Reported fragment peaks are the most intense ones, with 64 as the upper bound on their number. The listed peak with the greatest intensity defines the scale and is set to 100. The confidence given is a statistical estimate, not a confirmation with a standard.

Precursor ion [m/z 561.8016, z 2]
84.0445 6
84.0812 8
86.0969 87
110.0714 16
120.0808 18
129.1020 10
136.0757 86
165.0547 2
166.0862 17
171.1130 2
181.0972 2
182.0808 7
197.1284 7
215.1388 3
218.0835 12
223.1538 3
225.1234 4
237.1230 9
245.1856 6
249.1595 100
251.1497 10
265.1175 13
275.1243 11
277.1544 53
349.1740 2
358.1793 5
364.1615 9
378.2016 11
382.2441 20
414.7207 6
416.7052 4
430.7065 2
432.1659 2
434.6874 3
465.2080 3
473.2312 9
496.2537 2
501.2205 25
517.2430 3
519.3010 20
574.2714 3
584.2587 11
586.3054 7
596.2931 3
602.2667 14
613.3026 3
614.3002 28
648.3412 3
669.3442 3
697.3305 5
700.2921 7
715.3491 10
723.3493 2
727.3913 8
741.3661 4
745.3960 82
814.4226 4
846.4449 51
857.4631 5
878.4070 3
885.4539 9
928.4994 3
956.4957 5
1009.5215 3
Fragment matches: a2 = 249.16, Imm-L/I = 86.10, Imm-Y = 136.08, y6 = 745.40, b2 = 277.15, y7 = 846.44, internal PEHHL = 614.30, internal PEHH = 501.22, y3 = 382.24, y4 = 519.30, Imm-H = 110.07, internal YT = 265.12, internal HH = 275.12, b3 = 378.20, internal HL = 251.15, internal YT-CO = 237.12, internal PEH = 364.16, y6-H2O = 727.39, y7-H2O++ = 414.72, Imm-E-H2O = 84.04, y2 = 245.19, b6 = 741.37, y8 = 1009.52, internal TPEH = 465.21, y5 = 648.34, b7 = 878.41, internal HL-CO = 223.15, b6-H2O = 723.35, b8++ = 496.25, b7-H2O++ = 430.71
Leading candidate: LYTPEHHLI [99%]
PTMs: none | Elemental formula: C53H79N13O14 | Error: +1.5 ppm | Intensity explained: 76% | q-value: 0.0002 | Source protein: TELO2-interacting protein 2 (TTI2, Q6NXR4) | Protein's organism: Homo sapiens | Order not fixed by the main ion series: none

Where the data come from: The sample analysed here came from Homo sapiens. Recorded for this sample: extract: MHC class I immunoprecipitated peptides. Digestion protocol: none (no protease). Data were collected on orbitrap.